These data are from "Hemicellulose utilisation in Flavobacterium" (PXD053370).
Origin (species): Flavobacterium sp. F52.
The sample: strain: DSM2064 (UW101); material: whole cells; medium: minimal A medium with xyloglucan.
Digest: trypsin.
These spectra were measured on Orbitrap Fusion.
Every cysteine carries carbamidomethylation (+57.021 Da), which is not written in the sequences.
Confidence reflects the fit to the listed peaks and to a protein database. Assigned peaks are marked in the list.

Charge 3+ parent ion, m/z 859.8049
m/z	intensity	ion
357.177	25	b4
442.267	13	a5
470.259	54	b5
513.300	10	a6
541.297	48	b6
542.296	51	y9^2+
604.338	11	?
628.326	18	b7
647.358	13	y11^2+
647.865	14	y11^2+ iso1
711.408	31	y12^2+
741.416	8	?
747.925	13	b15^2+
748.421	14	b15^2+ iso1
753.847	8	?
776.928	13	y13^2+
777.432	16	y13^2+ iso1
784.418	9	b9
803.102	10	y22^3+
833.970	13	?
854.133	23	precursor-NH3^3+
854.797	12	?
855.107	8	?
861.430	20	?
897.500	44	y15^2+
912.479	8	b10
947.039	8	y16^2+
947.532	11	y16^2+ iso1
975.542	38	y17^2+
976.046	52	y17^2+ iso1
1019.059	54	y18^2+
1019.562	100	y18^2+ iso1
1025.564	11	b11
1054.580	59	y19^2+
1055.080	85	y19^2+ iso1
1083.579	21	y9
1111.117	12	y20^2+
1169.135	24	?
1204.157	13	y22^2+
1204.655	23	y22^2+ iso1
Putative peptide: GLADLASGVQLMKPIPNLDELLNR (prob. 99%)
Calculated monoisotopic mass: 2576.3996 Da
Mass error: -2.6 ppm
Bond coverage: 12 of 23
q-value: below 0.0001
Precursor neutral mass: 2576.393 Da
Order not shown by the fragments: G1-L2, A3-D4, P14-I15, P16-R24